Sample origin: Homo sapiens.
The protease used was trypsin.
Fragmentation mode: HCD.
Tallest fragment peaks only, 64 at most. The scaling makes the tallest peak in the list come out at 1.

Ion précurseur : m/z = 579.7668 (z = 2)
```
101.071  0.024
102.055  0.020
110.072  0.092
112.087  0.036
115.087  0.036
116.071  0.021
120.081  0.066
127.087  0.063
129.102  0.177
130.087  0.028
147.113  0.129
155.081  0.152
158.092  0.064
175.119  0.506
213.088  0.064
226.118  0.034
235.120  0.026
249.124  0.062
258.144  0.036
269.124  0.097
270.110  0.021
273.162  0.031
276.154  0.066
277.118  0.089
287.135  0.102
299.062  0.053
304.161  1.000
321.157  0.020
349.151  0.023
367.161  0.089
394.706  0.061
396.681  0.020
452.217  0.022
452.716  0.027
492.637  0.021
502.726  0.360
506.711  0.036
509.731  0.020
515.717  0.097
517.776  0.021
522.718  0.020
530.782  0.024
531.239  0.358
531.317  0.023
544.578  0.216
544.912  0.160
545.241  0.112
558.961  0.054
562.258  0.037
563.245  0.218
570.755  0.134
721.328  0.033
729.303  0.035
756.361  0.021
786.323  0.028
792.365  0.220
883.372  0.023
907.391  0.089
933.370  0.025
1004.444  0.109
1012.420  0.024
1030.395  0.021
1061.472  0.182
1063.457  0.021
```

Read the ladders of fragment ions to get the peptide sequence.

From precursor m/z 579.7668 and charge 2+, the neutral mass comes to 1157.519 Da.

Start at 19.018 (water plus a proton) and follow the y series from the C-terminus:
y1 147.113: +128.095 = K
y2 276.154: +129.041 = E
y ion 721.328: +445.174 = a stretch that the mass alone does not identify
y ion 792.365: +71.037 = A
y ion 907.391: +115.026 = D
y ion 1004.444: +97.053 = P
y ion 1061.472: +57.028 = G
From the last y ion to the whole peptide (MH+): 97.05 = P

The b series is read from the N-terminus and starts from a proton (1.007):
b2 155.081: +154.074 = a mass that would fit G + P
b4 367.161: +212.080 = a mass that would fit D + P
b ion 883.372: +516.211 = a stretch that the mass alone does not identify
b ion 1012.420: +129.048 = E
Last b ion to whole peptide (MH+, less water): 128.10 = K

From these steps alone: PGPDA[gap 445.174]EK.

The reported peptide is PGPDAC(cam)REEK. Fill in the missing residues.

- C(cam)RE: calculated 445.174, observed 445.174
Peptide mass: 1157.514 Da (calculated).

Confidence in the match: 0.99
Explained peaks:
ion	m/z
y1	147.113
y2	276.154
y5	721.328
y6	792.365
y6^2	396.681
y7	907.391
y8	1004.444
y8^2	502.726
y9	1061.472
y9^2	531.239
b2	155.081
b4	367.161
b8	883.372
b9	1012.420
b9^2	506.711
y1-18	129.102
y1-17	130.087
y2-18	258.144
y9-17^2	522.718
b4-18	349.151
a2	127.087
p-18^2	570.755
int(GPD)	270.110
immonium E	102.055
immonium R-17	112.087